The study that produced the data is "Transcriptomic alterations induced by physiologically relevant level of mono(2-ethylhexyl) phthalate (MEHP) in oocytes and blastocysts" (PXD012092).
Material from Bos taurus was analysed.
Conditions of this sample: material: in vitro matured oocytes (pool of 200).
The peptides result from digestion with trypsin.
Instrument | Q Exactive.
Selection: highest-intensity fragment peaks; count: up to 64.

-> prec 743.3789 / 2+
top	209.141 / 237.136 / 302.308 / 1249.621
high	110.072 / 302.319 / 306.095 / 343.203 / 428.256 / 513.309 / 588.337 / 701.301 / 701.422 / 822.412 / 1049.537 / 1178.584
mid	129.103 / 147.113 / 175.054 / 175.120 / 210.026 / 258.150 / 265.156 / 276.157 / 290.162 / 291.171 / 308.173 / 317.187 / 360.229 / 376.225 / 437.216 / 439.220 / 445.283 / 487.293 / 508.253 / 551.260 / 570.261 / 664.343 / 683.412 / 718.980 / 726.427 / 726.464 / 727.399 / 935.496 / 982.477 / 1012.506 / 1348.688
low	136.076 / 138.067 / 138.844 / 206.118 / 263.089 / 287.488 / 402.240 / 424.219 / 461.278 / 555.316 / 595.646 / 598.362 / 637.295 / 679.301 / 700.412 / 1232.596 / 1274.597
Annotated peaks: 175.120 = y1 +R, 508.253 = y4 +FGE, 637.295 = y5 +E, 822.412 = y7 +GK, 935.496 = y8 +L, 1049.537 = y9 +N, 1178.584 = y10 +E, 1249.621 = y11 +A, 1348.688 = y12 +V, 237.136 = b2 +HV, 308.173 = b3 +A, 437.216 = b4 +E, 551.260 = b5 +N, 664.343 = b6 +L, 1232.596 = y11-17, 290.162 = b3-18, 209.141 = a2, 110.072 = imm H
Rank 1: HVAENLGKEFGER (very high, 99%)
Calculated monoisotopic mass: 1484.7372 Da
Precursor error: +4.1 ppm
Share of listed intensity explained: 49%
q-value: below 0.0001
Protein: enoyl-CoA hydratase (HADHA, A0A3Q1NDR1)
Stretches of unproven order: G7-K8, F10-E12